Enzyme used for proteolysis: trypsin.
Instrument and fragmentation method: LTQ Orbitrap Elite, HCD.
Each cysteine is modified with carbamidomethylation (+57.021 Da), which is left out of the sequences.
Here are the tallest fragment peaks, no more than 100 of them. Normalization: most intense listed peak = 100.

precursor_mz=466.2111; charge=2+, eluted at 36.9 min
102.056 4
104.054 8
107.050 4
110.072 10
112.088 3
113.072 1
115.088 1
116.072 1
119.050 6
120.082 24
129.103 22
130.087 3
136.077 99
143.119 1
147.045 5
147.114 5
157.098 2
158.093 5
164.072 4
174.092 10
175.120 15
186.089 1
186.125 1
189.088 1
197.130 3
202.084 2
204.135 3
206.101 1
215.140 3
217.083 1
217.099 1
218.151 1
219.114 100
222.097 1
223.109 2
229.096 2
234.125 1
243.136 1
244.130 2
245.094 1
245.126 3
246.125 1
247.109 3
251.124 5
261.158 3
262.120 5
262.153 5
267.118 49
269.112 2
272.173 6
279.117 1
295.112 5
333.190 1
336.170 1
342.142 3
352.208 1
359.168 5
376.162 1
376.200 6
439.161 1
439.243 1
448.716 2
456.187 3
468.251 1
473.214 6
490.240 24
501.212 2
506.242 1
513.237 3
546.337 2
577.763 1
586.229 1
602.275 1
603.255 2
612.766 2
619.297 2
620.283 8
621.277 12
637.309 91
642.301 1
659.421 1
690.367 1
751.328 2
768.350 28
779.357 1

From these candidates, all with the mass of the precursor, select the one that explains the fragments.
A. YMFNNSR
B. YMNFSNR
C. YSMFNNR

A: YMFNNSR. Counting the matched b and y ions gives 7 for A, 5 for B and 2 for C.

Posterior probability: 99%
Ions assigned: {"175.120": "y1+", "262.153": "y2+", "376.200": "y3+", "490.240": "y4+", "637.309": "y5+", "768.350": "y6+", "295.112": "b2+", "158.093": "y1-NH3+", "245.126": "y2-NH3+", "359.168": "y3-NH3+", "473.214": "y4-NH3+", "619.297": "y5-H2O+", "620.283": "y5-NH3+", "751.328": "y6-NH3+", "376.162": "y6-NH3++", "267.118": "a2+", "202.084": "internal-NS", "229.096": "internal-NN", "234.125": "internal-FN-CO", "251.124": "internal-MF-CO", "262.120": "internal-FN", "279.117": "internal-MF", "104.054": "immonium M", "112.088": "immonium R-NH3", "120.082": "immonium F", "136.077": "immonium Y"}